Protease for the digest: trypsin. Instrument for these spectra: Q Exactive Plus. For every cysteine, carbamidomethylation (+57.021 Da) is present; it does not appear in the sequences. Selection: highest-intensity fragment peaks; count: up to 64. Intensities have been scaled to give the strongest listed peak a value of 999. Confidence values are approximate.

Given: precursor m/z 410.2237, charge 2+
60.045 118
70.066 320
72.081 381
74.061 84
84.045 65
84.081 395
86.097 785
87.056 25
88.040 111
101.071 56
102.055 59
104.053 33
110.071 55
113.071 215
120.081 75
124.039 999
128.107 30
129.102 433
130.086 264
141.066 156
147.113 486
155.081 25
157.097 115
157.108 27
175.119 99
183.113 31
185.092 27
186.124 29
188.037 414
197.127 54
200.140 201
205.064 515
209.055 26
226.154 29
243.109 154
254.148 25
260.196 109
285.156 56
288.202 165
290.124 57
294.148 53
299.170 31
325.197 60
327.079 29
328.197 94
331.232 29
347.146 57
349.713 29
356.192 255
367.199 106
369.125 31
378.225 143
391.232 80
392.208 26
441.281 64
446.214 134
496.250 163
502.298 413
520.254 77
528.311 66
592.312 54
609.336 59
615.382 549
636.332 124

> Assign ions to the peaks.
147.113 = y_1, 260.196 = y_2, 331.232 = y_3, 502.298 = y_5, 615.382 = y_6, 205.064 = b_2, 129.102 = y_1-H2O, 130.086 = y_1-NH3, 141.066 = b_2-CH4SO, 254.148 = b_3-CH4SO, 496.250 = b_6-CH4SO, 609.336 = b_7-CH4SO, 378.225 = precursor-CH4SO^2, 243.109 = int(GNA), 285.156 = int(LGN), 299.170 = int(NAI), 356.192 = int(LGNA), 84.081 = Imm-K-NH3, 86.097 = Imm-L/I, 87.056 = Imm-N, 104.053 = Imm-M

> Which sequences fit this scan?
GM[+15.9949]LGNAIK (prob. 0.99)

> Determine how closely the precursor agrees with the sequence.
Against the calculated m/z of 410.2233, the error is +1.0 ppm.